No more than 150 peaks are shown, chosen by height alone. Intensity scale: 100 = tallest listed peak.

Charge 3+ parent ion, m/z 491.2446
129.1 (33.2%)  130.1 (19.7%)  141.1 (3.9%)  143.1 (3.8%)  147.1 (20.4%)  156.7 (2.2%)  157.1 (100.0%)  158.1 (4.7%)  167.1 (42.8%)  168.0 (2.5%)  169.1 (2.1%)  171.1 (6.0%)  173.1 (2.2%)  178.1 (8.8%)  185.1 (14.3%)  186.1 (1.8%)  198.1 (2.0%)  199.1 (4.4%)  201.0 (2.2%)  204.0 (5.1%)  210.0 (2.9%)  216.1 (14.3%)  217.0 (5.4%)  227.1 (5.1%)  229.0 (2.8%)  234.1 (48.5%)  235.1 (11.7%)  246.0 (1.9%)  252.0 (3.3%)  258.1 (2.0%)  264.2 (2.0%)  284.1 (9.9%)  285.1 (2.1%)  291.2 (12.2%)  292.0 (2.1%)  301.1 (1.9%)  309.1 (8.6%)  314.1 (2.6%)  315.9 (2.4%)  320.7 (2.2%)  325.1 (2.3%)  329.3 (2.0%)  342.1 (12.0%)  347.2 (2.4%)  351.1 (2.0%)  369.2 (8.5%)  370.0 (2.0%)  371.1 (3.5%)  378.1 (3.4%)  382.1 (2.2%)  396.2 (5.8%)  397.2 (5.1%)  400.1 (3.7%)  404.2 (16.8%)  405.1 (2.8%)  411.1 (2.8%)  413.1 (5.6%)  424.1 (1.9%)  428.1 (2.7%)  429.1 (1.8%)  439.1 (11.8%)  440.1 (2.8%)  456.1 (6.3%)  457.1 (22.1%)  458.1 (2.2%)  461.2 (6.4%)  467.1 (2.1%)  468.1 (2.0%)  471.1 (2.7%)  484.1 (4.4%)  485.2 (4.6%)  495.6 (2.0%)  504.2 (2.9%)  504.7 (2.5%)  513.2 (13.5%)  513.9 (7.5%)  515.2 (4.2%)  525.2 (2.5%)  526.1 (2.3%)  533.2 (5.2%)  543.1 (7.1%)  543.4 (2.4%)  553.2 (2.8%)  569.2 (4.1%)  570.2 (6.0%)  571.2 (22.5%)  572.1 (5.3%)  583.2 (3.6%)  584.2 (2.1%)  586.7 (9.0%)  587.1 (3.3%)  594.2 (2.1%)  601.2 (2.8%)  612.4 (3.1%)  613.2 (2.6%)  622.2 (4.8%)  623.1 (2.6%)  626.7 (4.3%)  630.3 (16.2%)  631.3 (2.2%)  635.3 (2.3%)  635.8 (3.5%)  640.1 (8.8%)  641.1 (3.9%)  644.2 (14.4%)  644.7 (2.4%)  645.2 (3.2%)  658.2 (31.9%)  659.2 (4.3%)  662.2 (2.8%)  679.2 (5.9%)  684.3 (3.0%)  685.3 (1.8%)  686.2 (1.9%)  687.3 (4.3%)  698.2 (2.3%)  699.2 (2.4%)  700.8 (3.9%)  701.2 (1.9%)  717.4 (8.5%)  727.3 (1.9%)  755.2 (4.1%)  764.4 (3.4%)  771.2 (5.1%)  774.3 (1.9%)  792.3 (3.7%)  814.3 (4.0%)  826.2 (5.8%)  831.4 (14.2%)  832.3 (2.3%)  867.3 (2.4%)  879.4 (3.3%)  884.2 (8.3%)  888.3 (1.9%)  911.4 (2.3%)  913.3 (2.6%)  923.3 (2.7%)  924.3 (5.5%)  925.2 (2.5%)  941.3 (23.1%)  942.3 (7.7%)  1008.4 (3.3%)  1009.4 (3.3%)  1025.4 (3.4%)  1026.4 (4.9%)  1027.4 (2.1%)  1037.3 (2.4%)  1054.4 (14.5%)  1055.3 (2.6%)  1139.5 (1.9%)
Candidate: ALDFH(cam)NSPEGISK [probable]
Molecular formula: C64H98N18O22
Precursor error: +1.1 ppm
Explained intensity: 40%
Backbone bonds with an ion: 11 of 12
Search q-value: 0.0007
Observed mass: 1470.712 Da
Residues whose order the peaks leave open: A1-L2
Assignments: 157.1 = a2, 234.1 = y2, 167.1 = b2-H2O, 129.1 = y1-H2O, 147.1 = y1, 404.2 = y4, 630.3 = y6, 644.2 = y11^2+, 185.1 = b2, 216.1 = y2-H2O, 831.4 = y8, 513.2 = y9^2+, 586.7 = y10^2+, 717.4 = y7, 369.2 = b6-H2O^2+, 533.2 = y5, 755.2 = b6, 1025.4 = y9, 405.1 = y4 M+1, 347.2 = y3, 832.3 = y8 M+1, 631.3 = y6 M+1

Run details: Enzymatic digestion was performed using trypsin. These are HCD spectra. Expect fragment mass errors of up to 0.5 m/z.